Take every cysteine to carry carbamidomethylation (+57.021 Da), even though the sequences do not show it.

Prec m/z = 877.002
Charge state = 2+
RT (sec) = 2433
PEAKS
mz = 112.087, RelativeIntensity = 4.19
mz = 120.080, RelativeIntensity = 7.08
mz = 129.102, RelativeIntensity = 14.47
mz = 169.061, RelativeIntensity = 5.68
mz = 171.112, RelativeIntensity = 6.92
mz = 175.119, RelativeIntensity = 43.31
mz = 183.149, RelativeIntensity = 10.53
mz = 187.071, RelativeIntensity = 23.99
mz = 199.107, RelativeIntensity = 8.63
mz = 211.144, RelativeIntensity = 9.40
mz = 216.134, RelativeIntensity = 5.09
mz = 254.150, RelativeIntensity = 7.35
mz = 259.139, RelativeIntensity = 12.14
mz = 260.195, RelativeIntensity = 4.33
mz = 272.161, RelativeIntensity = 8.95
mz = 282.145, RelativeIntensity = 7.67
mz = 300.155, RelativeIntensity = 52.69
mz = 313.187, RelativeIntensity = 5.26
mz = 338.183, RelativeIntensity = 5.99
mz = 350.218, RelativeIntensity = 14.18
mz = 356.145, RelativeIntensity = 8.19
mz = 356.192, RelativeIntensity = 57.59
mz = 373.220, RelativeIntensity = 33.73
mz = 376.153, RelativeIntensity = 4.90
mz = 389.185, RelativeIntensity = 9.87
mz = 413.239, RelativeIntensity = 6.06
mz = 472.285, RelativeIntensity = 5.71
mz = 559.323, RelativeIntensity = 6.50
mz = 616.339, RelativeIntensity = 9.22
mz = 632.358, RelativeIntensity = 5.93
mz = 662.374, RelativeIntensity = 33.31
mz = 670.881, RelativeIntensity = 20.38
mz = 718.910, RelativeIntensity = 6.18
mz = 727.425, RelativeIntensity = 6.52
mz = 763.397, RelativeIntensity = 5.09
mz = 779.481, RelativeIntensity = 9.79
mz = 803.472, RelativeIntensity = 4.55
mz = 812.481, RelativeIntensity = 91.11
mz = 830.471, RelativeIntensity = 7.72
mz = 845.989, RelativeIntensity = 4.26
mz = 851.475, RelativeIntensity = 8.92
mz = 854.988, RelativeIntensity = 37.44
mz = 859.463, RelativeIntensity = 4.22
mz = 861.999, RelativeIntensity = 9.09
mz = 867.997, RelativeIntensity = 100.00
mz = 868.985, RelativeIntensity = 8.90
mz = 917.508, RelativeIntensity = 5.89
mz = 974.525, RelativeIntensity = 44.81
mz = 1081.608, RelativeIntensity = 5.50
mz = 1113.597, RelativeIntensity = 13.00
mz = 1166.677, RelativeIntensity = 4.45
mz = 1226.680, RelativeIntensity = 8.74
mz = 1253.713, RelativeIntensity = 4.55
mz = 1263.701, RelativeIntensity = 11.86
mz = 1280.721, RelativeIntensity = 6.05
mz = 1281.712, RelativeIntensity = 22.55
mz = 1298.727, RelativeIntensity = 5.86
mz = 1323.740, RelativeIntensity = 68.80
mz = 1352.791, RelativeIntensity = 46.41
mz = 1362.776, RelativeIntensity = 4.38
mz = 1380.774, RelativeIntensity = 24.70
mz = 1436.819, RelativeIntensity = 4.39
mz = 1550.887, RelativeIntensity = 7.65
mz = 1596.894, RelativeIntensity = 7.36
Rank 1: EGLLPLRGSGTLSVPTR - 99%
PTMs: none; Molecular formula: C76H133N23O24; Calculated monoisotopic mass: 1751.9894 Da; Explained intensity: 81%; Bond coverage: 12 of 16; Measured neutral mass: 1751.989 Da; Residues the ladder does not order: P5-R7, G10-T11, P15-T16
Fragment matches: 112.087 is Imm-R-NH3, 169.061 is b2-H2O, 171.112 is internal-GL, 175.119 is y1, 183.149 is internal-LP-CO, 187.071 is b2, 199.107 is internal-PT, 211.144 is internal-LP, 259.139 is y2-NH3, 272.161 is a3, 282.145 is b3-H2O, 300.155 is b3, 356.192 is y3-NH3, 373.220 is y3, 413.239 is b4, 472.285 is y4, 559.323 is y5, 632.358 is b13-H2O(2+), 662.374 is y13-NH3(2+), 670.881 is y13(2+), 718.910 is y14-NH3(2+), 727.425 is y14(2+), 779.481 is b7, 803.472 is y16-H2O(2+), 812.481 is y16(2+), 830.471 is y8, 867.997 is p-H2O(2+), 917.508 is y9, 974.525 is y10, 1081.608 is b11, 1113.597 is y11-NH3, 1226.680 is y12-NH3, 1253.713 is a13, 1263.701 is b13-H2O, 1281.712 is b13, 1323.740 is y13-NH3, 1352.791 is a14, 1362.776 is b14-H2O, 1380.774 is b14, 1436.819 is y14-NH3

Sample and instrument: Sample details: run type: standard. The fragmentation method was HCD. The peptides are synthetic standards.